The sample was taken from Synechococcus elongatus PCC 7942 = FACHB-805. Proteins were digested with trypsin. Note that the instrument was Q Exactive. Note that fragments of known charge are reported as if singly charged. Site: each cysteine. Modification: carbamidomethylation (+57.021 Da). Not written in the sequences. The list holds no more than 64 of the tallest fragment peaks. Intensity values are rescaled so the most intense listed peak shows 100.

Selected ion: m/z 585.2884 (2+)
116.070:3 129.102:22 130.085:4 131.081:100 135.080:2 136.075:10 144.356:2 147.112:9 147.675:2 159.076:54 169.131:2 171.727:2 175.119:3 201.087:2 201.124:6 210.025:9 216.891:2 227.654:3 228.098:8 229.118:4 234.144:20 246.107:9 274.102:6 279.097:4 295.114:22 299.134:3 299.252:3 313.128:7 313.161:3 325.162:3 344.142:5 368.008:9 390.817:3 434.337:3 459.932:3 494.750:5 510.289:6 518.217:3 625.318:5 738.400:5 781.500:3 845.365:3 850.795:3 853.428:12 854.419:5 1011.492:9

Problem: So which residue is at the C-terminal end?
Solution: Residue: lysine (K).

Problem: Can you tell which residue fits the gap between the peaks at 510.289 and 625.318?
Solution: A gap of 115.029 fits aspartate (D), residue mass 115.027.

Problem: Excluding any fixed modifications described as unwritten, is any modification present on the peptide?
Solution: Nope.

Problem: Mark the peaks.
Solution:
147.11: y1 +K
234.14: y2 +S
510.29: y4 +YL
625.32: y5 +D
313.16: y5^2+
738.40: y6 +I
853.43: y7 +D
1011.49: y9 +SA
159.08: b2 +SA
246.11: b3 +S
129.10: y1-18
130.09: y1-17
228.10: b3-18
299.13: b4-18
131.08: a2
201.12: internal-LS
229.12: internal-DI
274.10: internal-SAD
279.10: internal-DY
344.14: internal-DID
136.08: Imm-Y

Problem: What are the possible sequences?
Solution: SASADIDYLSK
Assignment confidence: firm, 99%

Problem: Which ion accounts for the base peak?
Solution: The peak at m/z 131.081 is the ion a2, which here means the first 2 residues (SA), charge 1+, minus CO.

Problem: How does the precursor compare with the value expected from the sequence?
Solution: The computed m/z is 585.2879; the error is therefore +0.9 ppm.